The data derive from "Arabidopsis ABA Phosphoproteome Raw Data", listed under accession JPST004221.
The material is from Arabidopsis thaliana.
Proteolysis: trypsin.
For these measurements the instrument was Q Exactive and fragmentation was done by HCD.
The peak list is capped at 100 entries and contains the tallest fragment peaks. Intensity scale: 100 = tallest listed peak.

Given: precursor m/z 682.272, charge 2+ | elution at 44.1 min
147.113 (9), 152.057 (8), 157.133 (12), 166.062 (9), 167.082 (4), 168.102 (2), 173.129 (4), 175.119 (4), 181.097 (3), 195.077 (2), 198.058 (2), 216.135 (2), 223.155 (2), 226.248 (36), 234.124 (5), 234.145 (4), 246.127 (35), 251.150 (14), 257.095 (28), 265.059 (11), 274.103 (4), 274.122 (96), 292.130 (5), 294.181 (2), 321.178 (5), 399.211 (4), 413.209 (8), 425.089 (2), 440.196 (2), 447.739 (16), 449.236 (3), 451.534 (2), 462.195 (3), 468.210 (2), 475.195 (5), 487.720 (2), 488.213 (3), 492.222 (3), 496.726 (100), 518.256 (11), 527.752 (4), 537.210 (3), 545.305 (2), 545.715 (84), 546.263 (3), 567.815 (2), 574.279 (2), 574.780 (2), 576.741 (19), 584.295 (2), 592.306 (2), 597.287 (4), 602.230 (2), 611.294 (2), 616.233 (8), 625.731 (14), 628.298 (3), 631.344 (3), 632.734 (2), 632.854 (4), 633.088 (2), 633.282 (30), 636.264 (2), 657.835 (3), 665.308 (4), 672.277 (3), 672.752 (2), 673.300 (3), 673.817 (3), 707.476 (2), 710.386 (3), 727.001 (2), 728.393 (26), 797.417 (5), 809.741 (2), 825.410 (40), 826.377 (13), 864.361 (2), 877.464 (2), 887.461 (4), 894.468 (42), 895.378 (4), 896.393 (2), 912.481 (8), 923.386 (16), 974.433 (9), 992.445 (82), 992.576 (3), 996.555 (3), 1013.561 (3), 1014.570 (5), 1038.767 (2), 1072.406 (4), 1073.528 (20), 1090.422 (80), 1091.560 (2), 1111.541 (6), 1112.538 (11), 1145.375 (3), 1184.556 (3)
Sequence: LC[Carbamidomethyl]PS[Phospho]PLS[Phospho]QSSK, 0.98
Chemical formula: C50H88N14O24P2S | Cleavages seen: 8 of 10 | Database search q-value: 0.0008
Fragment assignments: {"147.113": "y1", "216.135": "y2-H2O", "234.145": "y2", "246.127": "a2", "265.059": "int. PS[Phospho]", "274.122": "b2", "321.178": "y3", "425.089": "int. C[Carbamidomethyl]PS[Phospho]", "440.196": "b4-H3PO4", "449.236": "y4", "475.195": "int. PS[Phospho]PL", "496.726": "y9-H3PO4^2+", "518.256": "y5-H3PO4", "545.715": "y9^2+", "576.741": "y10-H3PO4^2+", "616.233": "y5", "625.731": "y10^2+", "631.344": "y6-H3PO4", "633.282": "precursor-H3PO4^2+", "728.393": "y7-H3PO4", "826.377": "y7", "992.445": "y9-H3PO4", "1072.406": "y9-H2O", "1090.422": "y9"}